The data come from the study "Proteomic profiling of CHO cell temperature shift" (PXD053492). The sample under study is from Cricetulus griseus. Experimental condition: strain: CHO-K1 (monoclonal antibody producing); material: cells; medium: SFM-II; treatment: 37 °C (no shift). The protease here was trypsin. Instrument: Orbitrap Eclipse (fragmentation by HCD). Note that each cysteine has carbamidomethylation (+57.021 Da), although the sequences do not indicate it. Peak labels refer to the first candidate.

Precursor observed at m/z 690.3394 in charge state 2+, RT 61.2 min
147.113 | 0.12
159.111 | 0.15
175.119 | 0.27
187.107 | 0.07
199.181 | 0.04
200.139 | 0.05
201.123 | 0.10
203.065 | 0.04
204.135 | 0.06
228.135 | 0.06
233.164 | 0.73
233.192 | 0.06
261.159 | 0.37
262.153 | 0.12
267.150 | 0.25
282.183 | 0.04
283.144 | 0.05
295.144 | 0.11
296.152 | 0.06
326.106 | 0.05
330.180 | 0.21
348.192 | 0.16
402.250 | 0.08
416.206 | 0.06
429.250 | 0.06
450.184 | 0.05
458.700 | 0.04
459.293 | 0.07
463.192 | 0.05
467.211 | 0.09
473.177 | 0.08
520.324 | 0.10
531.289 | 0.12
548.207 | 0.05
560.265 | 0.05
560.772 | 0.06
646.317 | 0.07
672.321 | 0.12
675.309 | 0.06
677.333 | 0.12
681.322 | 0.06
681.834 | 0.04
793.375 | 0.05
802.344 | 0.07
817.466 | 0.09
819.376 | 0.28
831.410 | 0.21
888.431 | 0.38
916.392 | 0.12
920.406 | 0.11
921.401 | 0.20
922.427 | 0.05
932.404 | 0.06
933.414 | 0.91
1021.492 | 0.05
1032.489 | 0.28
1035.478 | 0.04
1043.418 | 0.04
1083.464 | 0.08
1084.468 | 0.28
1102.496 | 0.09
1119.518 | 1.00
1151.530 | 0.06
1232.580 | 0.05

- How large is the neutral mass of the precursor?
  1378.664 Da, found by subtracting 1.00728 from the m/z and multiplying the difference by 2.

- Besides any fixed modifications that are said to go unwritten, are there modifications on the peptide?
  No modifications to list.

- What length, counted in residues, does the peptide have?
  11 residues in total.

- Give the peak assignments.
  internal-SV-28: 159.111
y1: 175.119
internal-SV: 187.107
internal-NI-28: 200.139
internal-LS: 201.123
internal-NI: 228.135
a2: 233.164
b2: 261.159
b3-18: 330.180
b3: 348.192
y3: 402.250
b4-18: 429.250
y7-17^2+: 458.700
y7^2+: 467.211
y4: 531.289
y9^2+: 560.265
y9^2+ isotope: 560.772
parent-17^2+: 681.834
y6-17: 802.344
y6: 819.376
y7-17: 916.392
y7: 933.414
y8: 1032.489
y9-17: 1102.496
y9: 1119.518

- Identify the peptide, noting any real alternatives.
  FLSVNQCENIR (firm)

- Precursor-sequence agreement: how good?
  The calculated m/z is 690.3404, so the error is -1.5 ppm.

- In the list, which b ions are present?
  b2 and b3.

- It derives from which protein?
  Origin recognition complex subunit 3 (Orc3, A0A9J7JGX3), residues 356 to 366.